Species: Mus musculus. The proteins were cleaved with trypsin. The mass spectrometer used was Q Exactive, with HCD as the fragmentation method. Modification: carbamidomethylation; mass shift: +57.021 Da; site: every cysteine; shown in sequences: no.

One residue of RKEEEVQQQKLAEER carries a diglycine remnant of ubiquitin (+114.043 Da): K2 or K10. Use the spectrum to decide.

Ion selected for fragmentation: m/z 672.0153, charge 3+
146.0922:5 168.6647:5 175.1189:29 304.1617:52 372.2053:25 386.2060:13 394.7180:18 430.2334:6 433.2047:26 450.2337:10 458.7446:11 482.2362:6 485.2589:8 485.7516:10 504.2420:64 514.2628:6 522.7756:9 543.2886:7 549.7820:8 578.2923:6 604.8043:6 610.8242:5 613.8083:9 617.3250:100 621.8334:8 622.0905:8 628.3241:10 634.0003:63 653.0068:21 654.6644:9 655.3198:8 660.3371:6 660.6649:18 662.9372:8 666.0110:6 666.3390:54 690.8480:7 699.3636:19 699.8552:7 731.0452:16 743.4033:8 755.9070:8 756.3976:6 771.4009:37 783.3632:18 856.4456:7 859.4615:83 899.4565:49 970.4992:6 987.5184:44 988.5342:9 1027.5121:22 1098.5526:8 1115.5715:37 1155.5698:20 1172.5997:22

Take y6 at 859.4615, b7 at 899.4565 and y7 at 987.5184: this evidence fits K10 and not K2. The residue carrying it is K10: RKEEEVQQQK[GG]LAEER.

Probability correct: 99%
Peak labels: [(175.1189, "y1"), (304.1617, "y2"), (433.2047, "y3"), (504.2420, "y4"), (617.3250, "y5"), (859.4615, "y6"), (430.2334, "y6²⁺"), (987.5184, "y7"), (1115.5715, "y8"), (543.2886, "b4"), (771.4009, "b6"), (386.2060, "b6²⁺"), (899.4565, "b7"), (450.2337, "b7²⁺"), (1027.5121, "b8"), (514.2628, "b8²⁺"), (1155.5698, "b9"), (578.2923, "b9²⁺"), (699.3636, "b10²⁺"), (755.9070, "b11²⁺"), (970.4992, "y7-NH3"), (485.2589, "y7-H2O²⁺"), (485.7516, "y7-NH3²⁺"), (1098.5526, "y8-NH3"), (549.7820, "y8-NH3²⁺"), (613.8083, "y9-NH3²⁺"), (690.8480, "b10-NH3²⁺"), (743.4033, "a6"), (666.0110, "parent-H2O³⁺"), (666.3390, "parent-NH3³⁺")]